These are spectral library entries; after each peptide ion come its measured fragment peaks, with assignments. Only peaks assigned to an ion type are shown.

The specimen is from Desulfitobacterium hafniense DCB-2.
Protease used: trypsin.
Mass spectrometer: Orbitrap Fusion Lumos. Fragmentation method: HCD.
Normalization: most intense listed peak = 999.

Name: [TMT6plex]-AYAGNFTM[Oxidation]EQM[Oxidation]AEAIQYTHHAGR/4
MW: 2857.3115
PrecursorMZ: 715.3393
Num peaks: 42
101.071 52 immonium Q
110.072 133 immonium H
120.081 596 immonium F
136.076 65 immonium Y
175.120 117 y1
201.088 124 internal-AE
209.104 91 internal-HA
219.081 63 internal-M[Oxidation]A
230.171 379 tag ion
232.142 128 y2
249.092 68 internal-TM[Oxidation]
259.076 83 internal-M[Oxidation]E-H2O
272.126 74 internal-AEA
273.214 78 a1
275.127 51 internal-HH
277.087 71 internal-M[Oxidation]E
301.209 200 b1
303.179 225 y3
348.124 71 internal-M[Oxidation]AE
387.136 74 internal-M[Oxidation]EQ-H2O
405.146 60 internal-M[Oxidation]EQ
423.212 61 y4-NH3
436.279 84 a2
440.239 350 y4
464.274 300 b2
535.311 340 b3
577.299 304 y5
592.333 406 b4
678.346 244 y6
678.382 198 a5
706.376 999 b5
825.450 162 a6
841.411 361 y7
853.446 263 b6
936.483 128 b7-H2O
952.445 95 y8-NH3
954.493 107 b7
969.470 414 y8
1082.554 204 y9
1153.593 218 y10
1282.634 105 y11
1353.671 100 y12
Estimated confidence: 0.99

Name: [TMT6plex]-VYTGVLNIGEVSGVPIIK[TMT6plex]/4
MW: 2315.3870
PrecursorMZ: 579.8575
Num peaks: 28
136.076 357 immonium Y
183.150 218 internal-PI-CO
187.072 33 internal-GE
197.130 28 internal-VP
200.141 45 internal-LN-CO
211.145 71 internal-PI
228.136 78 internal-LN
230.171 170 tag ion
237.125 78 internal-YT-CO
265.119 28 internal-YT
300.158 26 internal-IGE
301.245 31 a1
329.241 52 b1
350.254 66 y4^2
376.278 564 y1
489.363 999 y2
492.305 39 b2
593.354 30 b3
602.448 99 y3
650.375 231 b4
699.501 368 y4
721.448 91 a5
749.444 365 b5
862.529 173 b6
948.580 25 a7
976.573 187 b7
1089.660 42 b8
1275.714 28 b10
Estimated confidence: 0.99

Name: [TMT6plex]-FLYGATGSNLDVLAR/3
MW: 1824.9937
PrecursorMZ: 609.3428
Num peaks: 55
136.076 311 immonium Y
155.082 31 internal-AT-H2O
158.093 66 y1-NH3
159.077 60 internal-TG
173.093 27 internal-AT
175.120 313 y1
185.130 28 internal-LA
187.109 49 internal-DV-CO
200.140 60 internal-NL-CO
202.083 67 internal-SN
212.104 101 internal-GAT-H2O
213.161 28 internal-VL
215.104 44 internal-DV
228.136 50 internal-NL
229.131 112 y2-NH3
230.115 27 internal-GAT
230.172 220 tag ion
241.094 27 internal-GSN-H2O
246.158 147 y2
259.105 33 internal-GSN
328.189 79 internal-LDV
342.216 72 y3-NH3
343.163 32 internal-NLD
349.246 115 a1
359.242 214 y3
377.241 457 b1
458.311 568 y4
462.331 112 a2
490.326 715 b2
556.312 36 y5-NH3
573.339 587 y5
625.395 78 a3
653.390 440 b3
682.416 26 a4
686.423 268 y6
710.411 999 b4
753.454 180 a5
781.449 420 b5
800.466 178 y7
854.501 30 a6
864.486 28 b6-H2O
870.474 41 y8-NH3
882.496 84 b6
887.499 140 y8
921.507 25 b7-H2O
926.510 33 y9-H2O
927.497 79 y9-NH3
939.518 59 b7
944.520 245 y9
1008.540 51 b8-H2O
1026.551 37 b8
1027.555 39 y10-H2O
1028.549 41 y10-NH3
1045.568 77 y10
1140.593 42 b9
Estimated confidence: 0.99

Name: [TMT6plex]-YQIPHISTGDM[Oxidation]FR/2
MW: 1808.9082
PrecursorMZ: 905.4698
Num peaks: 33
110.072 39 immonium H
120.081 27 immonium F
158.093 28 y1-NH3
175.120 96 y1
207.125 40 internal-PH-CO
230.171 274 tag ion
235.120 241 internal-PH
305.163 54 y2-NH3
322.190 40 y2
348.205 56 internal-IPH
365.241 151 a1
393.236 291 b1
405.227 275 y3-CH4SO
469.226 51 y3
491.293 36 b6^2
493.301 157 a2
521.295 999 b2
606.385 235 a3
634.380 440 b3
671.359 32 b10^2
765.356 89 y7-CH4SO
840.498 52 a5
868.493 175 b5
873.467 356 p-CH4SO^2
878.442 82 y8-CH4SO
953.585 52 a6
981.577 47 b6
1015.500 68 y9-CH4SO
1112.554 890 y10-CH4SO
1176.553 30 y10
1225.636 94 y11-CH4SO
1341.707 55 b10
1353.697 79 y12-CH4SO
Estimated confidence: 0.99

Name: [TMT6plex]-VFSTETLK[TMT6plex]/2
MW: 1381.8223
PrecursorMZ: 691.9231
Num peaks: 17
120.081 37 immonium F
230.172 999 tag ion
301.246 185 a1
329.241 238 b1
376.278 235 y1
445.264 721 y6-H2O^2
476.310 108 b2
489.363 60 y2
563.343 54 b3
590.412 83 y3
701.444 62 y4-H2O
719.454 25 y4
793.434 66 b5
820.504 37 y5
894.482 39 b6
907.536 50 y6
1054.603 54 y7
Estimated confidence: 0.99